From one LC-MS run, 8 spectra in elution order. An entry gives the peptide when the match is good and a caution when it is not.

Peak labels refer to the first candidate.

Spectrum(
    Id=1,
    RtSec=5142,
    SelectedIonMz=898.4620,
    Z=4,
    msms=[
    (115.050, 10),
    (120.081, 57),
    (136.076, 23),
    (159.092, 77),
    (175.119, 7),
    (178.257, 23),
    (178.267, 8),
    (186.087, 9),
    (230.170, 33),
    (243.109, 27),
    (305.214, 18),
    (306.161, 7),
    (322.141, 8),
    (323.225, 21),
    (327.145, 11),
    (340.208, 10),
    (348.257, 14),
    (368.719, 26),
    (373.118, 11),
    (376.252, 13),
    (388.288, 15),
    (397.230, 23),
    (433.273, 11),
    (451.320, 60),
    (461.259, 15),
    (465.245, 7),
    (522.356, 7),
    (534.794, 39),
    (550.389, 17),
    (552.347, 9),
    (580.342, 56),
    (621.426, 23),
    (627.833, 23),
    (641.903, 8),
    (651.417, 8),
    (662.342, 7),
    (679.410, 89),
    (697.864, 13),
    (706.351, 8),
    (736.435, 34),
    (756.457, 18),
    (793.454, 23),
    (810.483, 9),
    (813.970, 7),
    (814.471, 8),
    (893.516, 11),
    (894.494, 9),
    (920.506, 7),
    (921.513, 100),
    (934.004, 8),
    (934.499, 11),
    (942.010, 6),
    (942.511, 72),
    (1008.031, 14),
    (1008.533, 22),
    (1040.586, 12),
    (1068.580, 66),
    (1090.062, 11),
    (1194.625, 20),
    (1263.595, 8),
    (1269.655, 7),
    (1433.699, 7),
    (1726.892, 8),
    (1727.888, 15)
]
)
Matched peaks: 451.320 (y1) | 550.389 (y2) | 621.426 (y3) | 641.903 (y6^2+) | 756.457 (y8^2+) | 813.970 (y9^2+) | 942.511 (y11^2+) | 1008.031 (y12^2+) | 376.252 (b1) | 433.273 (b2) | 580.342 (b3) | 679.410 (b4) | 736.435 (b5) | 793.454 (b6) | 921.513 (b7) | 1068.580 (b8) | 934.004 (y11-NH3^2+) | 348.257 (a1) | 552.347 (a3) | 651.417 (a4) | 893.516 (a7) | 1040.586 (a8) | 115.050 (internal-GG) | 186.087 (internal-GQ) | 243.109 (internal-QN) | 322.141 (internal-SAY) | 373.118 (internal-PC[Carbamidomethyl]D) | 120.081 (immonium F) | 136.076 (immonium Y) | 159.092 (immonium W) | 305.214 (cleaved tag) | 814.471 (y9^2+ 13C) | 934.499 (y11-NH3^2+ 13C) | 1008.533 (y12^2+ 13C)
Possible identities: {"[TMTpro]-AGFVGGQFWSAYMPC[Carbamidomethyl]DTQNK[TMTpro]DAVK[TMTpro] at M+1": "moderate"}

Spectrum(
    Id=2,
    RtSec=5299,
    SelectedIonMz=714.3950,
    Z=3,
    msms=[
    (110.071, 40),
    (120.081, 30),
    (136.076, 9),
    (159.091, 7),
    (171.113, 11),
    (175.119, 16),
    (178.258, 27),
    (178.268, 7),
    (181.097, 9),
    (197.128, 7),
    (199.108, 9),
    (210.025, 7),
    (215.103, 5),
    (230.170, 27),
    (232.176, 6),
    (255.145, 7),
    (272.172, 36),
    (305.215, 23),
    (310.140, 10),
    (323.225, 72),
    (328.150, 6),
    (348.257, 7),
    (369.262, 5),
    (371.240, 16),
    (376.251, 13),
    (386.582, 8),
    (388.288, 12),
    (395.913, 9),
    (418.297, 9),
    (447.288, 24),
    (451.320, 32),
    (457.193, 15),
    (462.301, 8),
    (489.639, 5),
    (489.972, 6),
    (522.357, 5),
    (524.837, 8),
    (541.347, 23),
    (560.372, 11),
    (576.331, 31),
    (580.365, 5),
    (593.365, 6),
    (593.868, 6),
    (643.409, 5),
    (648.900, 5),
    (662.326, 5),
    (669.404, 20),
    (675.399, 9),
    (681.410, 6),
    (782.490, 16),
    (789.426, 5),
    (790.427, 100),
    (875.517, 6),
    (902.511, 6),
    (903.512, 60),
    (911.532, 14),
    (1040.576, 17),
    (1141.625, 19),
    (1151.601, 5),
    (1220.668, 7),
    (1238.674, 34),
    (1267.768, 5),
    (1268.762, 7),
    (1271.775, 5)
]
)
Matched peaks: 175.119 (y1) | 272.172 (y2) | 371.240 (y3) | 541.347 (y5) | 669.404 (y6) | 782.490 (y7) | 911.532 (y8) | 1040.576 (y9) | 1141.625 (y10) | 1238.674 (y11) | 376.251 (b1) | 447.288 (b2) | 576.331 (b3) | 675.399 (b4) | 790.427 (b5) | 903.512 (b6) | 255.145 (y2-NH3) | 1220.668 (y11-H2O) | 348.257 (a1) | 875.517 (a6) | 171.113 (internal-GL) | 181.097 (internal-PT-H2O) | 197.128 (internal-VP) | 199.108 (internal-PT) | 215.103 (internal-VD) | 310.140 (internal-PTE-H2O) | 328.150 (internal-PTE) | 457.193 (internal-PTEE) | 305.215 (cleaved tag)
Possible identities: {"[TMTpro]-AAEVDLPTEELQGLVPR": "very high"}
Monoisotopic mass: 2140.1700 Da
Species: Mus musculus
Stretches of unproven order: G13-L14

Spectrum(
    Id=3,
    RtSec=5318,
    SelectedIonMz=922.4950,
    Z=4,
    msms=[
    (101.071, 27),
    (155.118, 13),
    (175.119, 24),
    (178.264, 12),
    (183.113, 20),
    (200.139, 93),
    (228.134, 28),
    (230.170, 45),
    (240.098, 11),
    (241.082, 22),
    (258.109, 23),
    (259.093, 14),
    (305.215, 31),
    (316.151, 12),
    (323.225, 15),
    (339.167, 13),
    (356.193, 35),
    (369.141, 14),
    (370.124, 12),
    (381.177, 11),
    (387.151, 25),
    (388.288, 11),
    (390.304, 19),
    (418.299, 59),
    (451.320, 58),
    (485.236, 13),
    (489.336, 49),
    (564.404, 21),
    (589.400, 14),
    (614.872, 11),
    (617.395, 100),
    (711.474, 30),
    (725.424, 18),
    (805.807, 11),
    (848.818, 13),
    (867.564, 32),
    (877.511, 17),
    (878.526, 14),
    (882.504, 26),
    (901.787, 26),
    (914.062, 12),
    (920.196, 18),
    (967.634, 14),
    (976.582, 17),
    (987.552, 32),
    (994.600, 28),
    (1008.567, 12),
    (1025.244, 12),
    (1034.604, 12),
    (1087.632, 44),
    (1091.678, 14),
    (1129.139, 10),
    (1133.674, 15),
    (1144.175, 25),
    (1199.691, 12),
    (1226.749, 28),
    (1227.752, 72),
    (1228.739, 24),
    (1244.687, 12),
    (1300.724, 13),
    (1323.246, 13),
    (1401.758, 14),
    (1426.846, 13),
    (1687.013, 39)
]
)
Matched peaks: 175.119 (y1) | 1091.678 (y6) | 1228.739 (y7) | 614.872 (y7^2+) | 994.600 (y12^2+) | 1087.632 (y14^2+) | 725.424 (y14^3+) | 1144.175 (y15^2+) | 805.807 (y16^3+) | 848.818 (y17^3+) | 1323.246 (y18^2+) | 882.504 (y18^3+) | 920.196 (y19^3+) | 987.552 (y21^3+) | 1025.244 (y22^3+) | 228.134 (b2) | 356.193 (b3) | 485.236 (b4) | 1199.691 (y16-NH3^2+) | 339.167 (b3-NH3) | 200.139 (a2) | 316.151 (internal-ISD) | 369.141 (internal-QEE-H2O) | 387.151 (internal-QEE) | 101.071 (immonium Q) | 305.215 (cleaved tag)
Possible identities: {"NLQEEISDLTEQLGEGGK[TMTpro]NVHELEK[TMTpro]IR": "high"}
Monoisotopic mass: 3685.9772 Da
Species: Mus musculus
Stretches of unproven order: N1-L2, S7-D8, G14-E15, G16-V20, E22-I26

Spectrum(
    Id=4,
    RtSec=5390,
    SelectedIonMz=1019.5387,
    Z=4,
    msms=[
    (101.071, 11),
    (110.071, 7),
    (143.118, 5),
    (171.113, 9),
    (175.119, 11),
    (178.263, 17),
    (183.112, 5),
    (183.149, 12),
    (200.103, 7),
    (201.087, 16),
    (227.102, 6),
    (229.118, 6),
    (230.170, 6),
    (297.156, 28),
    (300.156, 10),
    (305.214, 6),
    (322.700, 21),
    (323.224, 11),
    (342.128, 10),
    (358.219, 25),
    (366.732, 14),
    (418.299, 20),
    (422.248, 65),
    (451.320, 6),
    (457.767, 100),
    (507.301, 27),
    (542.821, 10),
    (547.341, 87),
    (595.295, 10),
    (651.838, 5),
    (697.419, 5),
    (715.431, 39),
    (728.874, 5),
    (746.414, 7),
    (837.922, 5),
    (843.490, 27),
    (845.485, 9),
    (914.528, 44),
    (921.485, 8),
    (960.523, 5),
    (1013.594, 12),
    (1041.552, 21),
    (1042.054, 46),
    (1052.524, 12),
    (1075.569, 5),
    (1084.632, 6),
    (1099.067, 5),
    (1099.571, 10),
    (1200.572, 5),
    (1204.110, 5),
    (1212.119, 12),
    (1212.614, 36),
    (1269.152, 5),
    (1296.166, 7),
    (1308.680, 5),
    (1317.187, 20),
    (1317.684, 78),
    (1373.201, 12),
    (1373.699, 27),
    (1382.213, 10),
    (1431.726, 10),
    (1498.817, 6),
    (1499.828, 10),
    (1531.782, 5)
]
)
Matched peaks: 175.119 (y1) | 746.414 (y6) | 845.485 (y7) | 1075.569 (y9) | 1499.828 (y13) | 960.523 (y16^2+) | 1042.054 (y17^2+) | 1099.571 (y18^2+) | 1212.614 (y20^2+) | 1269.152 (y21^2+) | 1317.684 (y22^2+) | 1382.213 (y23^2+) | 1431.726 (y24^2+) | 1531.782 (y26^2+) | 418.299 (b1) | 547.341 (b2) | 715.431 (b4) | 843.490 (b5) | 914.528 (b6) | 1013.594 (b7) | 1084.632 (b8) | 1204.110 (y20-NH3^2+) | 1308.680 (y22-H2O^2+) | 1373.201 (y23-H2O^2+) | 1373.699 (y23-NH3^2+) | 697.419 (b4-H2O) | 143.118 (internal-AV-CO) | 171.113 (internal-AV) | 200.103 (internal-AQ) | 201.087 (internal-AE) | 227.102 (internal-EP) | 229.118 (internal-EV) | 297.156 (internal-PAQ) | 300.156 (internal-VAE) | 342.128 (internal-PED) | 101.071 (immonium Q) | 305.214 (cleaved tag)
Possible identities: {"[TMTpro]-IEPAQAVAEVEPLPEDYYTRPVN[Deamidated]LTEVTTLQQR": "low", "[TMTpro]-IEPAQAVAEVEPLPEDYYTRPVNLTEVTTLQQR at M+1": "very low"}

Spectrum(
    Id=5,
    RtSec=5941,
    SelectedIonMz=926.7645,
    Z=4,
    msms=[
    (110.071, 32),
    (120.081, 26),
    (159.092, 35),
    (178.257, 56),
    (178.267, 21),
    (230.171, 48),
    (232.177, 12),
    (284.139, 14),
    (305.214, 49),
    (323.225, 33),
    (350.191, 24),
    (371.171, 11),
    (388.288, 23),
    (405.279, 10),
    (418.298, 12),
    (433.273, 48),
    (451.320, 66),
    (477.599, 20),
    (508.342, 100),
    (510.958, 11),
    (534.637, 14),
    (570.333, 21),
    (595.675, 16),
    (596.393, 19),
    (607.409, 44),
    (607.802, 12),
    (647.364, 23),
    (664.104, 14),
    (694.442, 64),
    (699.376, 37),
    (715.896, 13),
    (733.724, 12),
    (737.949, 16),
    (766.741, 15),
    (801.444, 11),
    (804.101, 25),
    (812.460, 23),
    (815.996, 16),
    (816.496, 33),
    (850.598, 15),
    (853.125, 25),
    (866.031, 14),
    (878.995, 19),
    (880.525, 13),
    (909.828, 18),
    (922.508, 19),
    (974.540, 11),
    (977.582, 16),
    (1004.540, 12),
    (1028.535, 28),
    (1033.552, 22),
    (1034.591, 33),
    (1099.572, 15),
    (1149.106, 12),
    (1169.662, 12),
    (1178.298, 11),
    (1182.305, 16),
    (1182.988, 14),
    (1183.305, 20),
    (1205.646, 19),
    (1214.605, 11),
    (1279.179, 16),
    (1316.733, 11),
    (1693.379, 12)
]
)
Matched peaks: none made
Possible identities: no peptide assigned

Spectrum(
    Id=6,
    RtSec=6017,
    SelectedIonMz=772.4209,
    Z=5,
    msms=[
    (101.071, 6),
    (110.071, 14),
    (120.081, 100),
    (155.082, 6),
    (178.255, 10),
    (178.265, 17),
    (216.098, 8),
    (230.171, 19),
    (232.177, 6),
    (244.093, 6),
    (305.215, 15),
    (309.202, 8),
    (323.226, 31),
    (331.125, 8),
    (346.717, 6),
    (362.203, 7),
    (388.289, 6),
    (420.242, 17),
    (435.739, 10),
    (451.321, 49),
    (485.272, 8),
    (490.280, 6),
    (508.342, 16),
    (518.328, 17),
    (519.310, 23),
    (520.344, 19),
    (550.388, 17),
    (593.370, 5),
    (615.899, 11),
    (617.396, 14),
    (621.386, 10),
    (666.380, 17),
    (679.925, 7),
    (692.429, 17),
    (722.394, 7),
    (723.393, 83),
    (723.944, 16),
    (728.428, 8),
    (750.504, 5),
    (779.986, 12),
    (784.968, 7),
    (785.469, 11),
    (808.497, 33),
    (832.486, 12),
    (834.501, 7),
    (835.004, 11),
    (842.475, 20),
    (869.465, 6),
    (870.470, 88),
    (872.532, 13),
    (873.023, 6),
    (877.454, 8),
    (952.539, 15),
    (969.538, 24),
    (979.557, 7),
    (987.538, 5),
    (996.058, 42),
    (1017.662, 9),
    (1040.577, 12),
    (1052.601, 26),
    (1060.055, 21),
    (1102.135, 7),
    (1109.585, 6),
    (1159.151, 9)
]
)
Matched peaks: 451.321 (y1) | 550.388 (y2) | 750.504 (y4) | 1017.662 (y7) | 615.899 (y9^2+) | 679.925 (y10^2+) | 779.986 (y12^2+) | 808.497 (y13^2+) | 872.532 (y14^2+) | 952.539 (y15^2+) | 996.058 (y16^2+) | 1052.601 (y17^2+) | 1102.135 (y18^2+) | 1159.151 (y19^2+) | 420.242 (b1) | 519.310 (b2) | 666.380 (b3) | 723.393 (b4) | 870.470 (b5) | 969.538 (b6) | 1040.577 (b7) | 987.538 (y16-NH3^2+) | 842.475 (a5) | 155.082 (internal-PG) | 216.098 (internal-SQ) | 244.093 (internal-DQ) | 331.125 (internal-SDQ) | 101.071 (immonium Q) | 120.081 (immonium F) | 305.215 (cleaved tag)
Possible identities: {"[TMTpro]-DVFGFVAGSDQLNVISC[Carbamidomethyl]QGLSQGRPGISLVK[TMTpro] at M+1": "low", "[TMTpro]-DVFGFVAGSDQLN[Deamidated]VISC[Carbamidomethyl]QGLSQGRPGISLVK[TMTpro]": "very low", "[TMTpro]-DVFGFVAGSDQ[Deamidated]LNVISC[Carbamidomethyl]QGLSQGRPGISLVK[TMTpro]": "very low"}
Species: Mus musculus

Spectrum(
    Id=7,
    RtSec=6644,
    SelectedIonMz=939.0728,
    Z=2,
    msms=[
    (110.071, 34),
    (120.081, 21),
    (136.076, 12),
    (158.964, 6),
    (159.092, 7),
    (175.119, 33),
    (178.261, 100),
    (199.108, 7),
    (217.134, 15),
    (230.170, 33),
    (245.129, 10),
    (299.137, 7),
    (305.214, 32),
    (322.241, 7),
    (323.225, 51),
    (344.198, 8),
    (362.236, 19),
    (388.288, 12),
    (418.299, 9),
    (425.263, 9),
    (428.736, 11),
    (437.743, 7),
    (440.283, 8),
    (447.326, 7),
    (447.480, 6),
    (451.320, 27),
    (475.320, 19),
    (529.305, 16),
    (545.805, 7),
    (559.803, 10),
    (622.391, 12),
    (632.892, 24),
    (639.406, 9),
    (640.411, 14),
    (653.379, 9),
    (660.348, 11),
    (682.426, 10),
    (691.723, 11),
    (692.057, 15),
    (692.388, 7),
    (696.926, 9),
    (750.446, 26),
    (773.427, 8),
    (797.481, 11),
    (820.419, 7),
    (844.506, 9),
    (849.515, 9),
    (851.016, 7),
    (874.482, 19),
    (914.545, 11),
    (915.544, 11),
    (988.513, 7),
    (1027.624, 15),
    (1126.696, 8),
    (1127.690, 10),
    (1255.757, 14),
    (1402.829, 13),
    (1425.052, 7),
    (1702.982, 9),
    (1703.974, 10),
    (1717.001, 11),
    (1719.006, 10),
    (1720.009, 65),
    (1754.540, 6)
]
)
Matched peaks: 175.119 (y1) | 914.545 (y9) | 1027.624 (y10) | 1126.696 (y11) | 362.236 (b1) | 475.320 (b2) | 622.391 (b3) | 750.446 (b4) | 849.515 (b5) | 447.326 (a2) | 120.081 (immonium F) | 305.214 (cleaved tag) | 915.544 (y9 13C)
Possible identities: {"[TMTpro]-GLFQVLAGGTVLQLR at M+1": "very high"}
Monoisotopic mass: 1875.1267 Da
Species: Mus musculus
Stretches of unproven order: A7-L14

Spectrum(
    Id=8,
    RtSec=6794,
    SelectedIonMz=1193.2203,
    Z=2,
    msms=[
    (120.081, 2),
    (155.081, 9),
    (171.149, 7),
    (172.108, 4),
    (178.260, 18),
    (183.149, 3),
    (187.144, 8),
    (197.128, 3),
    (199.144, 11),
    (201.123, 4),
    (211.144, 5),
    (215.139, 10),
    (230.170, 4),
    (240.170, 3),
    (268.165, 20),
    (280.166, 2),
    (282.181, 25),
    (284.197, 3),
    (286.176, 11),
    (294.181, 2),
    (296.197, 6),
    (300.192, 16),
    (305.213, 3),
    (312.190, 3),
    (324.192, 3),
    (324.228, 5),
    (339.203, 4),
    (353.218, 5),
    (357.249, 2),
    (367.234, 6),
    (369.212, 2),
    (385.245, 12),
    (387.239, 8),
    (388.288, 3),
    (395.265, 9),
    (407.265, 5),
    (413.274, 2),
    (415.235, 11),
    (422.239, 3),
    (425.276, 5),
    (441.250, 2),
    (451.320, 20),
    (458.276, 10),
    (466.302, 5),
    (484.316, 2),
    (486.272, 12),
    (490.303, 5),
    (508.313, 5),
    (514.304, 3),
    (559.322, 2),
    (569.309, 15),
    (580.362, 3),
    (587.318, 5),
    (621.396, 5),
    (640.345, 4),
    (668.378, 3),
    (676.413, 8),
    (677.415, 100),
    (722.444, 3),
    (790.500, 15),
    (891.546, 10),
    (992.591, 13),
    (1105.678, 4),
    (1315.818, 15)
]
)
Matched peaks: 451.320 (y1) | 580.362 (y2) | 677.415 (y3) | 790.500 (y4) | 891.546 (y5) | 992.591 (y6) | 1105.678 (y7) | 1315.818 (y9) | 199.144 (b2) | 300.192 (b3) | 413.274 (b4) | 484.316 (b5) | 282.181 (b3-H2O) | 395.265 (b4-H2O) | 466.302 (b5-H2O) | 171.149 (a2) | 155.081 (internal-PG) | 183.149 (internal-PL-CO) | 187.144 (internal-TI-CO) | 197.128 (internal-TI-H2O) | 201.123 (internal-VT) | 211.144 (internal-PL) | 215.139 (internal-TI) | 268.165 (internal-PGL) | 286.176 (internal-TIA) | 294.181 (internal-TPL-H2O) | 312.190 (internal-TPL) | 324.228 (internal-PLL) | 339.203 (internal-IAPG) | 385.245 (internal-VTIA) | 415.235 (internal-PGLF) | 425.276 (internal-TPLL) | 486.272 (internal-PGLFA) | 587.318 (internal-PGLFAT) | 120.081 (immonium F) | 305.213 (cleaved tag)
Possible identities: {"VVTIAPGLFATPLLTTLPEK[TMTpro]": "very high"}
Monoisotopic mass: 2384.4255 Da
Species: Mus musculus
Stretches of unproven order: P6-T11, P12-L13

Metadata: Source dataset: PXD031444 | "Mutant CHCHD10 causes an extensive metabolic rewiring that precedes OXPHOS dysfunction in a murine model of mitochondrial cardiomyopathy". This one is from Mus musculus. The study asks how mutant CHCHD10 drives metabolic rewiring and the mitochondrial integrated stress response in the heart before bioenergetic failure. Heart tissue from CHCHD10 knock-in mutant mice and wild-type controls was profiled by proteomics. Experimental condition: material: heart. Digestion of the proteins employed trypsin. Acquired on Orbitrap Fusion Lumos with HCD.